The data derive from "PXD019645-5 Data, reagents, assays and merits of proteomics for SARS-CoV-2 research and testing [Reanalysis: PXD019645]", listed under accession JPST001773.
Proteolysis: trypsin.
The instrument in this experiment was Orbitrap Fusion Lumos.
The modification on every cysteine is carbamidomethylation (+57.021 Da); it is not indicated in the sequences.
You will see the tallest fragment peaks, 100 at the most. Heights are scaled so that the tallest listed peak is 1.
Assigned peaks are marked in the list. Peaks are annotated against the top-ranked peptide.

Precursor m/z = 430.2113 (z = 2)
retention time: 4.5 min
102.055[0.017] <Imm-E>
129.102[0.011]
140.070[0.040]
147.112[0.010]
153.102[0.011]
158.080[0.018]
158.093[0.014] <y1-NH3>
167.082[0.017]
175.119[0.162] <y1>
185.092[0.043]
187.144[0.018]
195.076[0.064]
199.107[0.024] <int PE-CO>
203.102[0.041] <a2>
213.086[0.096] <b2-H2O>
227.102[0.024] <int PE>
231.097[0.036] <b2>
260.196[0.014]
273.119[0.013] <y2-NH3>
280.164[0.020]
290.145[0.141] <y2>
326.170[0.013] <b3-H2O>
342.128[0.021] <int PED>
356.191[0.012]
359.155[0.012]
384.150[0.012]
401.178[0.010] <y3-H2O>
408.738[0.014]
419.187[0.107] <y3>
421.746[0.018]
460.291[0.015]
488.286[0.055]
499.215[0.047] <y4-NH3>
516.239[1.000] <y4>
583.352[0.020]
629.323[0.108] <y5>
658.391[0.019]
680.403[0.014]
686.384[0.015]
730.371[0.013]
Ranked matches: {"TELPEDR": "98%"}
Modified residues: none
Theoretical neutral mass: 858.4083 Da
Cleavages seen: 5 of 6
Order not shown by the fragments: T1-E2